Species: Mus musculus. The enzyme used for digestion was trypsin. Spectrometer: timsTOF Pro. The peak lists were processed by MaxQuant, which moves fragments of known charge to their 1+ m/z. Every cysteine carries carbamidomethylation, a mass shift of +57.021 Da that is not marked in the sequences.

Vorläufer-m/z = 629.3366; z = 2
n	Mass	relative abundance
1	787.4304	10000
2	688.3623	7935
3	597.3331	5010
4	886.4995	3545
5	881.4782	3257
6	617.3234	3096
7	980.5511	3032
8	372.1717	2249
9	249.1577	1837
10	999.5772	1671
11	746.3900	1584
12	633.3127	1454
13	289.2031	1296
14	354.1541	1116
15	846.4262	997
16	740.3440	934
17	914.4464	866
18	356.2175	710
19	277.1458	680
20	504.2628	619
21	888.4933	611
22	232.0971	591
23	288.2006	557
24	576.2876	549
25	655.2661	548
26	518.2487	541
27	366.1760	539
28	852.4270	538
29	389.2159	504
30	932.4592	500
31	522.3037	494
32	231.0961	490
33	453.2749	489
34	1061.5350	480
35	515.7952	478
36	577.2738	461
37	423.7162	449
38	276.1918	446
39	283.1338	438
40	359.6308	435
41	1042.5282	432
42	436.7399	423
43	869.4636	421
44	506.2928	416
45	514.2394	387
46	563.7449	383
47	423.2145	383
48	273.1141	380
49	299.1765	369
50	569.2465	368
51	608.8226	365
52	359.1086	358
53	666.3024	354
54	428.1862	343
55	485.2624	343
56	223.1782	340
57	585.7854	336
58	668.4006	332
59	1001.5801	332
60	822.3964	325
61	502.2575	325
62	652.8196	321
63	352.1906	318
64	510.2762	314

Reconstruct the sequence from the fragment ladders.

Precursor m/z = 629.3366, charge = 2+, neutral mass = 1256.659 Da.

From a start of water plus a proton (19.018), the y ions read from the C-terminal end:
y 389.2159: +370.1981 = residues not identified by this step
y 518.2487: +129.0328 = E
y 617.3234: +99.0747 = V
y 688.3623: +71.0389 = A
y 787.4304: +99.0681 = V
y 886.4995: +99.0691 = V
y 999.5772: +113.0777 = L/I
Between the last y ion and the whole peptide (MH+): 258.09 = a mass that would fit E + E

b-ion series, N-terminus onward, starting at 1.007 (a proton):
b 372.1717: +371.1644 = residues not identified by this step
b 869.4636: +497.2919 = residues not identified by this step
Final b -> MH+ less water: 370.19 = residues not identified by this step

From these steps alone: <258.09>LVVAVE<370.1981>. L = Leu or Ile.

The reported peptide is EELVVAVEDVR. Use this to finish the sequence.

- EE: calculated 258.085, observed 258.09
- DVR: calculated 370.196, observed 370.1981
Whole peptide: calculated 1256.661 Da, measured 1256.659.

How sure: confident
Ions assigned: 389.2159 = y3; 518.2487 = y4; 617.3234 = y5; 688.3623 = y6; 787.4304 = y7; 886.4995 = y8; 999.5772 = y9; 372.1717 = b3; 869.4636 = b8; 231.0961 = a2